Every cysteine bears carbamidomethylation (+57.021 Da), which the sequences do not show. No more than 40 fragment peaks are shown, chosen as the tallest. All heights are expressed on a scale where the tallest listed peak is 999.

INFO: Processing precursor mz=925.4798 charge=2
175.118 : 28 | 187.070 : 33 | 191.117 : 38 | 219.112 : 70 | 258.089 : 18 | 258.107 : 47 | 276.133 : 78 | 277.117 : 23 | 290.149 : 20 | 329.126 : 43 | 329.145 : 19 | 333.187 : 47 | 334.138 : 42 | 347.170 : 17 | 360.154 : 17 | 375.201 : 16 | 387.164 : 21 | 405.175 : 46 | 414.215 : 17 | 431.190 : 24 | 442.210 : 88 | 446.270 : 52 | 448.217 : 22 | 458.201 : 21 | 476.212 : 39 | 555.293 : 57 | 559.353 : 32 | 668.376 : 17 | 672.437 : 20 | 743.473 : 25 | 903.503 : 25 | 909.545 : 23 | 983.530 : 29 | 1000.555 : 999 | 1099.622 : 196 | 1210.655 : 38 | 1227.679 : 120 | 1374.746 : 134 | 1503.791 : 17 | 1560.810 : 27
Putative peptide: FAAGEFQVPCALIIGTR 99%
Mods: only the fixed ones; Calculated monoisotopic mass: 1848.9556 Da; Share of listed intensity explained: 97%; Protein's organism: Flavobacterium johnsoniae; Observed mass: 1848.945 Da; Order not fixed by the main ion series: F1-A2, G15-T16
Peak assignments:
175.118 : 28 y1 | 187.070 : 33 internal GE | 191.117 : 38 a2 | 219.112 : 70 b2 | 258.089 : 18 internal PC | 258.107 : 47 internal AGE | 276.133 : 78 internal FQ | 277.117 : 23 internal EF | 290.149 : 20 b3 | 329.126 : 43 internal PCA | 329.145 : 19 internal AAGE | 333.187 : 47 y3 | 334.138 : 42 internal GEF | 347.170 : 17 b4 | 360.154 : 17 ? | 375.201 : 16 internal FQV | 387.164 : 21 internal EFQ-H2O | 405.175 : 46 internal EFQ | 414.215 : 17 ? | 431.190 : 24 ? | 442.210 : 88 internal PCAL | 446.270 : 52 y4 | 448.217 : 22 a5 | 458.201 : 21 b5-H2O | 476.212 : 39 b5 | 555.293 : 57 internal PCALI | 559.353 : 32 y5 | 668.376 : 17 internal PCALII | 672.437 : 20 y6 | 743.473 : 25 y7 | 903.503 : 25 y8 | 909.545 : 23 ? | 983.530 : 29 y9-NH3 | 1000.555 : 999 y9 | 1099.622 : 196 y10 | 1210.655 : 38 y11-NH3 | 1227.679 : 120 y11 | 1374.746 : 134 y12 | 1503.791 : 17 y13 | 1560.810 : 27 y14

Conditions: The sample comes from Flavobacterium johnsoniae UW101. The sample: strain: UW101; material: soluble fraction; extract: SDS-PAGE gel bands, trypsin digest. Peptides were produced with trypsin as the protease. Data were collected on Orbitrap Fusion Lumos.